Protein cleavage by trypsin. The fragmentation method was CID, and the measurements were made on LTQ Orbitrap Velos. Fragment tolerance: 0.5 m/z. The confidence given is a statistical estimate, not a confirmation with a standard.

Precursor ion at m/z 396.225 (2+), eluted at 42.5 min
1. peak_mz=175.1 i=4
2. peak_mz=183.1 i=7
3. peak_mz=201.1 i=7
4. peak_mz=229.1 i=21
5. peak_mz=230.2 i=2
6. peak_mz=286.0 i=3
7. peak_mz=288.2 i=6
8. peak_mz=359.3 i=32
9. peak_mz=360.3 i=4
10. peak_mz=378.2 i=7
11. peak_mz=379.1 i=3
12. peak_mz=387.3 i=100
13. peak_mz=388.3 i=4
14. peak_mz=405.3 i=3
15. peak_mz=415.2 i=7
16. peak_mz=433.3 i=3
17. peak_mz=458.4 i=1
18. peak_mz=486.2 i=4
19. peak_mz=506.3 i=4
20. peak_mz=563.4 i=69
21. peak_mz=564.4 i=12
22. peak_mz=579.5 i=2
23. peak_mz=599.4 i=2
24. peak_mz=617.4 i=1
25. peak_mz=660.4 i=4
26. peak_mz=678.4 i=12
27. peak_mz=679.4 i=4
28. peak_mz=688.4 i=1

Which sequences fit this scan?
1. LDGFAIR (0.99)

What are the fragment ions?
y1: 175.1
a2: 201.1
b2: 229.1
b3: 286.0
y2: 288.2
y3: 359.3
y3 isotope: 360.3
precursor-H2O^2+: 387.3
a4: 405.3
b4-H2O: 415.2
b4: 433.3
b5-H2O: 486.2
y4: 506.3
y5: 563.4
y5 isotope: 564.4
b6-H2O: 599.4
b6: 617.4
y6-H2O: 660.4
y6: 678.4
y6 isotope: 679.4